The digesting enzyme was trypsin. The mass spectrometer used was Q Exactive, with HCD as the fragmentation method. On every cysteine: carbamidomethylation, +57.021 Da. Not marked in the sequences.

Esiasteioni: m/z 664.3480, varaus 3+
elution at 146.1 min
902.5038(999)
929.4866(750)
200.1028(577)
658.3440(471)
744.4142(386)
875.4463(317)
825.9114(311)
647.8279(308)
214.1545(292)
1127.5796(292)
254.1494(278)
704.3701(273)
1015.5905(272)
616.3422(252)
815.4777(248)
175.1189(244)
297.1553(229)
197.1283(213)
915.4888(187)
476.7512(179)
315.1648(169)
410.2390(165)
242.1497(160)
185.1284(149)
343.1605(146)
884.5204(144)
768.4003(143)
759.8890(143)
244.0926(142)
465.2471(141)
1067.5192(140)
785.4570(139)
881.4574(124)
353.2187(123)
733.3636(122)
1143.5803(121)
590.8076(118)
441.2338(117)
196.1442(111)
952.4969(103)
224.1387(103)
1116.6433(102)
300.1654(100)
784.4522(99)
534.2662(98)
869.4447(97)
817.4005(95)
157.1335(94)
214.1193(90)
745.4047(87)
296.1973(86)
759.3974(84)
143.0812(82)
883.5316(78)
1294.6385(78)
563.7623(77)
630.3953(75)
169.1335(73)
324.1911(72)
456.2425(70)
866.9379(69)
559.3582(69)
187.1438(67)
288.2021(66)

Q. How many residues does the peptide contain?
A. It has 18 residues.

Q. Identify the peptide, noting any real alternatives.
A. QLVDQLNLDAHQGEAAIR
Certainty: very strong, 99%

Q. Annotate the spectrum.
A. internal-AA (143.0812), internal-AI-CO (157.1335), y1 (175.1189), internal-AI (185.1284), a2 (214.1545), b2-H2O (224.1387), b2 (242.1497), internal-DQ (244.0926), y2 (288.2021), b3-NH3 (324.1911), internal-VDQ (343.1605), y8(2+) (441.2338), b4 (456.2425), y9(2+) (476.7512), y10(2+) (534.2662), y11(2+) (590.8076), y6 (616.3422), y12(2+) (647.8279), parent-H2O(3+) (658.3440), y13(2+) (704.3701), y14-H2O(2+) (759.3974), y14-NH3(2+) (759.8890), y14(2+) (768.4003), y15-NH3(2+) (817.4005), y15(2+) (825.9114), y16-NH3(2+) (866.9379), y16(2+) (875.4463), y8 (881.4574), y9 (952.4969), y10 (1067.5192), y12 (1294.6385)

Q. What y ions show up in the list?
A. y1, y2, y6, y8, y9, y10, y11, y12, y13, y14, y15 and y16.

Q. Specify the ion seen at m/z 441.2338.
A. The peak at m/z 441.2338 belongs to y8(2+), i.e. the last 8 residues (HQGEAAIR), charge 2+.

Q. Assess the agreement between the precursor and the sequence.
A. Against the calculated m/z of 664.3483, the error is -0.5 ppm.